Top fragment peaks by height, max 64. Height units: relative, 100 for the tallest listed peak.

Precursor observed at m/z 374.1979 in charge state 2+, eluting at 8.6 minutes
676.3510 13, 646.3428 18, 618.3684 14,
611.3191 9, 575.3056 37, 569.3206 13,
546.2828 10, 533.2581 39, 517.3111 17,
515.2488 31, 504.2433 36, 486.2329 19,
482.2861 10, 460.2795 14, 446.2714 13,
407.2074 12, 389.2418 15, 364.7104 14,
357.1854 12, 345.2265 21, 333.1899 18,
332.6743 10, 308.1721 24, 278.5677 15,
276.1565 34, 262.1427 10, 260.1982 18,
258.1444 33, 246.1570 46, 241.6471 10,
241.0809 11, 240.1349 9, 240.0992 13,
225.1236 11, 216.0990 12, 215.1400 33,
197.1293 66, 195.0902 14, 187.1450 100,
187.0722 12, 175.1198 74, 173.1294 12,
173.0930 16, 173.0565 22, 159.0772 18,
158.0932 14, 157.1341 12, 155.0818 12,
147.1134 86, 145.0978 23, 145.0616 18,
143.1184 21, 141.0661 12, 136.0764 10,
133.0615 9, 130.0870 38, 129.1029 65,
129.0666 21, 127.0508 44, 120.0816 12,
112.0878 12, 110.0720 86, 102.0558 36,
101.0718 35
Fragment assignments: y1 +K 147.1134 | y2 +I 260.1982 | y3 +E 389.2418 | y4 +A 460.2795 | y5 +D 575.3056 | y6 +A 646.3428 | b2 +TA 173.0930 | y1-18 129.1029 | y1-17 130.0870 | b2-18 155.0818 | a2 145.0978 | immonium E 102.0558
First choice: TADAEIK [weak, 45%]; or TAGLEEK [very weak, 35%]; or TAEALDK [very weak, 15%]

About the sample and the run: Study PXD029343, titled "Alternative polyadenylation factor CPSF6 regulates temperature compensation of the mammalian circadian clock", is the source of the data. organism=Homo sapiens. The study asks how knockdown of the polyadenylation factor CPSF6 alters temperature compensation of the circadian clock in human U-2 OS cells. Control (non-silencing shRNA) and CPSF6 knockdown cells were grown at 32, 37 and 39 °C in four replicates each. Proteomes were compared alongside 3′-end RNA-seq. The sample: strain: U-2 OS; material: cells. The proteins had been digested by trypsin. Spectra from Q Exactive HF, fragmentation method HCD.